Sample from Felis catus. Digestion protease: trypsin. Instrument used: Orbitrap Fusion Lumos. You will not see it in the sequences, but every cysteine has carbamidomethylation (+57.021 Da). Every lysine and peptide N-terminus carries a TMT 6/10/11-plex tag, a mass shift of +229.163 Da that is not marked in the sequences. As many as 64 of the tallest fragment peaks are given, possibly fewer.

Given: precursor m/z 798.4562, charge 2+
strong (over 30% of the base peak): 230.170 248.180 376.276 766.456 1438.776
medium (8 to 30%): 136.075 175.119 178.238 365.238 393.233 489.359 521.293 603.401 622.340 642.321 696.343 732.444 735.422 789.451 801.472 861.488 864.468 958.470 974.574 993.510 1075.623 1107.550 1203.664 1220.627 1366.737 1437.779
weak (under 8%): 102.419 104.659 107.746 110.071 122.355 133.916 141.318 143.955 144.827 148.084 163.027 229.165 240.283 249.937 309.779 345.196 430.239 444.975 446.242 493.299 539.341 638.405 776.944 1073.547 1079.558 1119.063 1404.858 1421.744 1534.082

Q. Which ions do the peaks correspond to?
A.
  376.276 y1
  489.359 y2
  603.401 y3
  732.444 y4
  861.488 y5
  974.574 y6
  1075.623 y7
  1203.664 y8
  393.233 b1
  521.293 b2
  622.340 b3
  735.422 b4
  864.468 b5
  993.510 b6
  1107.550 b7
  1220.627 b8
  365.238 a1
  493.299 a2
  1079.558 a7
  789.451 precursor-H2O 2+
  136.075 imm. Y
  230.170 intact tag

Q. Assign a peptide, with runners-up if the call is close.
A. YQTIEENIK
Match confidence: 99%

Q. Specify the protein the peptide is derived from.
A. Integral membrane protein 2 (ITM2B, A0ABI7ZB15), residues 112 to 120.

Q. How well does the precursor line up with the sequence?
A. Computed m/z 798.4559, giving +0.4 ppm error.

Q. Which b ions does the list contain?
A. b1, b2, b3, b4, b5, b6, b7 and b8.

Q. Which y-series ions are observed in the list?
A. y1, y2, y3, y4, y5, y6, y7 and y8.